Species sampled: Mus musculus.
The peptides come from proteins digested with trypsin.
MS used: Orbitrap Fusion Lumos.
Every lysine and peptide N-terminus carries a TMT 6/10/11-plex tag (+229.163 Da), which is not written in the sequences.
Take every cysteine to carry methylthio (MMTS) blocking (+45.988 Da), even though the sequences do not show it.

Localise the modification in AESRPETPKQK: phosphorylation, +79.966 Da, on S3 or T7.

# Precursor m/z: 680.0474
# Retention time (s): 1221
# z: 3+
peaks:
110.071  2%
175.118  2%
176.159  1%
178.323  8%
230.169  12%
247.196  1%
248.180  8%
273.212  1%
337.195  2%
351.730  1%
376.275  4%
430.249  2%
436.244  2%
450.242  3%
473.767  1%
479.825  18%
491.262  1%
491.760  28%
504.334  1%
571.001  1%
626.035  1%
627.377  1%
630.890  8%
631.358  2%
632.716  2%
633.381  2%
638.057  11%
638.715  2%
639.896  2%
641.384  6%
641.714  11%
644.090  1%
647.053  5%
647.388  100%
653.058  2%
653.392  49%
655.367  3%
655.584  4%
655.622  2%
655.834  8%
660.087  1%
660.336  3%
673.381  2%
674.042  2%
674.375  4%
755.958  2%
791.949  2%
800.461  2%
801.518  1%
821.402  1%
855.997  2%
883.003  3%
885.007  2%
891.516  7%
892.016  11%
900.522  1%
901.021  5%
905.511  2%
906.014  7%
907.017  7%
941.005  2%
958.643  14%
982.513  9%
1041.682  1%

AESRPET(+79.97)PKQK, modified at T7. Supporting ion data: b4^2 at 337.195, b6^2 at 450.242 and b4 at 673.381. Fit: T7, not S3.

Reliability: almost certain, 99%
Peak labels: {"cleaved tag": 230.17, "a1": 273.21, "b4^2": 337.20, "y1": 376.28, "b2": 430.25, "b6^2": 450.24, "y4^2": 479.83, "b7-H3PO4^2": 491.76, "y2": 504.33, "parent-H3PO4^3": 647.39, "b4-H2O": 655.37, "b4": 673.38, "parent-H2O^3": 674.04, "parent-NH3^3": 674.38, "y9-H3PO4^2": 755.96, "y4": 958.64, "b7-H3PO4": 982.51, "y5-H3PO4": 1041.68}